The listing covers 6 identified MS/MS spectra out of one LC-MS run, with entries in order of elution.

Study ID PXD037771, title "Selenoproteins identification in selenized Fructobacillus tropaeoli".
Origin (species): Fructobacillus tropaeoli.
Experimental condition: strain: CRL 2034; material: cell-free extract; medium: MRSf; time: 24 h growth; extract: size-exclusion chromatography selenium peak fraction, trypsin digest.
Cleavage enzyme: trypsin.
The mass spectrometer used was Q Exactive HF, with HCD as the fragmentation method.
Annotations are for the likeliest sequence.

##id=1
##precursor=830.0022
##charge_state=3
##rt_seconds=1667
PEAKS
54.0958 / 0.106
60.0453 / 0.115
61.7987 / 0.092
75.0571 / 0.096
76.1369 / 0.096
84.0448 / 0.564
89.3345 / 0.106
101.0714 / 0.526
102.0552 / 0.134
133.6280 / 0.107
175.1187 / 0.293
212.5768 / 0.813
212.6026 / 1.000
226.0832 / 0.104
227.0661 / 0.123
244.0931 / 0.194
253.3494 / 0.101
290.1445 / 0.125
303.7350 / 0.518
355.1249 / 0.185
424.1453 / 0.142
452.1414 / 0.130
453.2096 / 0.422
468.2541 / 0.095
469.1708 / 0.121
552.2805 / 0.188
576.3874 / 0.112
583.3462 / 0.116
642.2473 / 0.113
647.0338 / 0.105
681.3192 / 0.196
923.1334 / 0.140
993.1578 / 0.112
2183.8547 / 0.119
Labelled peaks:
* 175.1187 = y(1) +R
* 290.1445 = y(2) +D
* 453.2096 = y(3) +Y
* 552.2805 = y(4) +V
* 681.3192 = y(5) +E
* 227.0661 = b(2) +[-17.0265]-QD
* 355.1249 = b(3) +Q
* 469.1708 = b(4) +N
* 452.1414 = b(4)-NH3
* 84.0448 = a(1)
* 60.0453 = imm(S)
* 101.0714 = imm(Q)
* 102.0552 = imm(E)
Peptide: [-17.0265]-QDQNEDQHQDEQSNQEVYDR - probable
Modified residues: cyclisation to pyroglutamate on the N-terminus | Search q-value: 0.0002 | Protein: Signal recognition particle receptor FtsY (ftsY, A0A3F3HDJ5)

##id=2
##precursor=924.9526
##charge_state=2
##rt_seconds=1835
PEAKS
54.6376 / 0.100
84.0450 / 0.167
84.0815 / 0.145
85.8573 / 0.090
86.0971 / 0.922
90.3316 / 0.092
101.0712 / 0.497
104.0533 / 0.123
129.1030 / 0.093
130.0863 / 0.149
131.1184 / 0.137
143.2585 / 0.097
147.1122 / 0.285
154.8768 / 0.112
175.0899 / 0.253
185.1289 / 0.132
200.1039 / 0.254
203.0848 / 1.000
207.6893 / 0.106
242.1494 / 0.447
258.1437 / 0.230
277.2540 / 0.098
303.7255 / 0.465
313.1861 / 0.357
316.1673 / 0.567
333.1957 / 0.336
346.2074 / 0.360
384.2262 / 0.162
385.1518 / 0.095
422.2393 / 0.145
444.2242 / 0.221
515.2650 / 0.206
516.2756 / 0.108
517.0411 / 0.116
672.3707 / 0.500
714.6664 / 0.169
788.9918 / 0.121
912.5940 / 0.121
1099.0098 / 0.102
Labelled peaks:
* 147.1122 = y(1) +K
* 346.2074 = y(3) +AQ
* 672.3707 = y(6) +PTQ
* 203.0848 = b(2) +MA
* 316.1673 = b(3) +L
* 444.2242 = b(4) +Q
* 515.2650 = b(5) +A
* 129.1030 = y(1)-H2O
* 130.0863 = y(1)-NH3
* 258.1437 = y(2)-NH3
* 175.0899 = a(2)
* 185.1289 = int AL
* 200.1039 = int QA
* 242.1494 = int LQ
* 313.1861 = int ALQ
* 384.2262 = int ALQA
* 84.0450 = imm(Q-NH3)
* 84.0815 = imm(K-NH3)
* 86.0971 = imm(L/I)
* 101.0712 = imm(Q)
* 104.0533 = imm(M)
Peptide: MALQAQTTGQM[+15.9949]PTQAQK - probable
Modified residues: oxidation on M11 | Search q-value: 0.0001

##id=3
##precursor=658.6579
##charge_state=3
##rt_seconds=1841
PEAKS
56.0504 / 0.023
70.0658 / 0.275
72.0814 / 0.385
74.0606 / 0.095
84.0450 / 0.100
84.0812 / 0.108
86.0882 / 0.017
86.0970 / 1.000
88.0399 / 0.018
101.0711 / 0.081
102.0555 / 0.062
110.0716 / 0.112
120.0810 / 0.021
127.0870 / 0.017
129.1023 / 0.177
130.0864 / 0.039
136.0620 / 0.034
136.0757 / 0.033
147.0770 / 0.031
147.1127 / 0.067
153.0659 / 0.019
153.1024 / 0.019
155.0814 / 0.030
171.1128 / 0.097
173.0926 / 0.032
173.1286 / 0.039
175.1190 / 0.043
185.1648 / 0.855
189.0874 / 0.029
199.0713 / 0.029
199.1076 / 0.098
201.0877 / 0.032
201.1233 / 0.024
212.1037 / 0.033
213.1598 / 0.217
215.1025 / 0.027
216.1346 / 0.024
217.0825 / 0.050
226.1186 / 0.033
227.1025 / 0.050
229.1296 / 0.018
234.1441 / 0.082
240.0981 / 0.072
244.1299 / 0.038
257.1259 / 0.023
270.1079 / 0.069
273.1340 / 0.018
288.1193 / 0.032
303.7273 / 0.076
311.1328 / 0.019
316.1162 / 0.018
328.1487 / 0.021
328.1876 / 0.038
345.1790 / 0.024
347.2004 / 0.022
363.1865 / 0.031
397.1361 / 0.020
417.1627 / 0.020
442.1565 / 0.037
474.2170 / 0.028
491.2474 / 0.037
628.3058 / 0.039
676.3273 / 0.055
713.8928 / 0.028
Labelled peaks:
* 147.1127 = y(1) +K
* 74.0606 = y(1)²⁺
* 234.1441 = y(2) +S
* 363.1865 = y(3) +E
* 491.2474 = y(4) +Q
* 628.3058 = y(5) +H
* 213.1598 = b(2) +LV
* 328.1876 = b(3) +D
* 129.1023 = y(1)-H2O
* 130.0864 = y(1)-NH3
* 216.1346 = y(2)-H2O
* 345.1790 = y(3)-H2O
* 173.0926 = y(3)-H2O²⁺
* 474.2170 = y(4)-NH3
* 185.1648 = a(2)
* 189.0874 = int DT-CO
* 199.0713 = int DT-H2O
* 201.0877 = int AE
* 215.1025 = int VD
* 217.0825 = int DT
* 244.1299 = int DK
* 270.1079 = int DTA-H2O
* 288.1193 = int DTA
* 316.1162 = int AED
* 417.1627 = int DTAE
* 72.0814 = imm(V)
* 84.0450 = imm(E-H2O)
* 84.0812 = imm(K-NH3)
* 86.0970 = imm(L/I)
* 88.0399 = imm(D)
* 101.0711 = imm(Q)
* 102.0555 = imm(E)
* 110.0716 = imm(H)
* 120.0810 = imm(F)
Peptide: LVDTAEDKVNNFHQESK - probable
Modified residues: none | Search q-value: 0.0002 | Protein: Phosphatidylglycerol lysyltransferase (mprF, A0A3F3H8R0)

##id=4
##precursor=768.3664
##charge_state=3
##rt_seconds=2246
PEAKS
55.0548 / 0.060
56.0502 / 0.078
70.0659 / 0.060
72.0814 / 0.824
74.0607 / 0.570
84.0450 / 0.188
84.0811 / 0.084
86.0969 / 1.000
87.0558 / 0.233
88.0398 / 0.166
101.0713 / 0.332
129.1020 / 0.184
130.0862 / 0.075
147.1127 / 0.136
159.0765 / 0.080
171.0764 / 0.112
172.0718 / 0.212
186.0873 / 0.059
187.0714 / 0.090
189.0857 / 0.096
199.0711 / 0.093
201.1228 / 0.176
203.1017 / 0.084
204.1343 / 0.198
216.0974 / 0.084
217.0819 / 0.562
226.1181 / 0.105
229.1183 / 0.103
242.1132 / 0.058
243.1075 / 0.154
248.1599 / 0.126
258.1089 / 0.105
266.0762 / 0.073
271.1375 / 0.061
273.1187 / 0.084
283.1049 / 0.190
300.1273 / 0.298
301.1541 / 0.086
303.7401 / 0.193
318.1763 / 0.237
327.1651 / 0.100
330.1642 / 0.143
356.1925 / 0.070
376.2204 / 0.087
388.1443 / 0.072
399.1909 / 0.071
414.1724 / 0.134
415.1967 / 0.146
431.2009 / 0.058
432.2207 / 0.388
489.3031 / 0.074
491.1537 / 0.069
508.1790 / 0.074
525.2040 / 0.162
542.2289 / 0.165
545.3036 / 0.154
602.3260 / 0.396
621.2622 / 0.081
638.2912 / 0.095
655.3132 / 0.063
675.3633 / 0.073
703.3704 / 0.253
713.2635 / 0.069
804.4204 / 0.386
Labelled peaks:
* 147.1127 = y(1) +K
* 74.0607 = y(1)²⁺
* 204.1343 = y(2) +G
* 318.1763 = y(3) +N
* 432.2207 = y(4) +N
* 545.3036 = y(5) +L
* 602.3260 = y(6) +G
* 703.3704 = y(7) +T
* 804.4204 = y(8) +T
* 172.0718 = b(2) +NG
* 300.1273 = b(3) +Q
* 414.1724 = b(4) +N
* 542.2289 = b(5) +Q
* 655.3132 = b(6) +I
* 129.1020 = y(1)-H2O
* 130.0862 = y(1)-NH3
* 301.1541 = y(3)-NH3
* 415.1967 = y(4)-NH3
* 283.1049 = b(3)-NH3
* 525.2040 = b(5)-NH3
* 638.2912 = b(6)-NH3
* 87.0558 = a(1)
* 159.0765 = int TG
* 186.0873 = int GQ
* 187.0714 = int DA
* 201.1228 = int VT
* 203.1017 = int TT
* 216.0974 = int TN
* 229.1183 = int ID
* 243.1075 = int QN
* 258.1089 = int DAA
* 271.1375 = int NGV
* 273.1187 = int TNG
* 356.1925 = int NQI
* 388.1443 = int DTNG
* 72.0814 = imm(V)
* 84.0450 = imm(Q-NH3)
* 84.0811 = imm(K-NH3)
* 86.0969 = imm(L/I)
* 88.0398 = imm(D)
* 101.0713 = imm(Q)
Peptide: NGQNQIDAATDTNGVTTGLNNGK - secure
Modified residues: none | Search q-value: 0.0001 | Protein: Exopolysaccharide export protein/domain GumC/Wzc1 (GumC) (R53137_KAKDMLNK_00104, A0ABN9YNG7)
Probably co-isolated: TDLSNATSAADLQTK/2 at m/z 768.38, with b(2) 217.0819, y(2) 248.1599, b(3) 330.1642, y(3) 376.2204, y(4) 489.3031, y(6) 675.3633

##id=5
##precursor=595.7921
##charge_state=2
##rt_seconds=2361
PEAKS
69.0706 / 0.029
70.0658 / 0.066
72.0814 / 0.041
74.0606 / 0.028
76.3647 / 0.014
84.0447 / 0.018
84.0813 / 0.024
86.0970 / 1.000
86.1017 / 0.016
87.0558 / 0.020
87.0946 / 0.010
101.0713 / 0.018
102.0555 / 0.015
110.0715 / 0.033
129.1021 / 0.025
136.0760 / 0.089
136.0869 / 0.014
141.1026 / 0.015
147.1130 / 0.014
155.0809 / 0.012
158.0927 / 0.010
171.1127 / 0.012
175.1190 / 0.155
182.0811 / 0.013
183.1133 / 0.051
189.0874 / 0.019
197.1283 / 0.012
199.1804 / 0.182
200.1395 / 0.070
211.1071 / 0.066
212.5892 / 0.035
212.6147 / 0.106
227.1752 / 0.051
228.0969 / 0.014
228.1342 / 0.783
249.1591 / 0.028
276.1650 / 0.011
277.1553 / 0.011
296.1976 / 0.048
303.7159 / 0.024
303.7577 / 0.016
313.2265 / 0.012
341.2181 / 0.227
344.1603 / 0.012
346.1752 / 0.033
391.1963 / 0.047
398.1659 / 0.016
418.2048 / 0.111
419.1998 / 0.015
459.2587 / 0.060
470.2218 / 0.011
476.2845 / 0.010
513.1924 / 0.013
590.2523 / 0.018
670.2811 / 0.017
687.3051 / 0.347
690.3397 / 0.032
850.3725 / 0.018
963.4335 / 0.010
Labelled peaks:
* 175.1190 = y(1) +R
* 418.2048 = y(3) +QD
* 590.2523 = y(5) +GD
* 687.3051 = y(6) +P
* 344.1603 = y(6)²⁺
* 850.3725 = y(7) +Y
* 228.1342 = b(2) +IN
* 341.2181 = b(3) +L
* 158.0927 = y(1)-NH3
* 670.2811 = y(6)-NH3
* 211.1071 = b(2)-NH3
* 200.1395 = a(2)
* 313.2265 = a(3)
* 155.0809 = int PG
* 249.1591 = int LY-CO
* 277.1553 = int LY
* 391.1963 = int NLY
* 398.1659 = int PGDQ
* 513.1924 = int PGDQD
* 70.0658 = imm(P)
* 84.0447 = imm(Q-NH3)
* 86.0970 = imm(L/I)
* 87.0558 = imm(N)
* 101.0713 = imm(Q)
* 136.0760 = imm(Y)
Peptide: INLYPGDQDR - secure
Modified residues: none | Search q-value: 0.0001 | Protein: Flavodoxin (FTRO_0012330, A0A3F3H0N7)

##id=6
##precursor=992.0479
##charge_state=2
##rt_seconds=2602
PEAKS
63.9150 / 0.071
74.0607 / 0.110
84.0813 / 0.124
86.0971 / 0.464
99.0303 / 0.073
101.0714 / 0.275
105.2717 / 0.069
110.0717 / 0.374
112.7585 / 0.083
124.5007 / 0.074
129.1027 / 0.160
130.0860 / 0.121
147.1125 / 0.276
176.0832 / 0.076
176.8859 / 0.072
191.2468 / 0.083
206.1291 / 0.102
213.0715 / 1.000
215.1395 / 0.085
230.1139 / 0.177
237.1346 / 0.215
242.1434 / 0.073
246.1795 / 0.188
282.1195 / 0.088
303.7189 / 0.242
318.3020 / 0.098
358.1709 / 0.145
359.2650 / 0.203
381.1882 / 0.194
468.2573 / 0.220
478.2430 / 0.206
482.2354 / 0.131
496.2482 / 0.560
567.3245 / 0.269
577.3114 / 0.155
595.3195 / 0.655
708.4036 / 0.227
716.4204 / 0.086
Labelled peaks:
* 147.1125 = y(1) +K
* 246.1795 = y(2) +V
* 359.2650 = y(3) +L
* 716.4204 = y(6) +TQQ
* 215.1395 = b(2) +LT
* 496.2482 = b(5) +GSH
* 595.3195 = b(6) +V
* 708.4036 = b(7) +I
* 129.1027 = y(1)-H2O
* 130.0860 = y(1)-NH3
* 478.2430 = b(5)-H2O
* 577.3114 = b(6)-H2O
* 468.2573 = a(5)
* 567.3245 = a(6)
* 230.1139 = int TQ
* 237.1346 = int HV
* 282.1195 = int GSH
* 358.1709 = int TQQ
* 381.1882 = int GSHV
* 74.0607 = imm(T)
* 84.0813 = imm(K-NH3)
* 86.0971 = imm(L/I)
* 101.0714 = imm(Q)
* 110.0717 = imm(H)
Peptide: LTGSHVISGGGSTITQQLVK - probable
Modified residues: none | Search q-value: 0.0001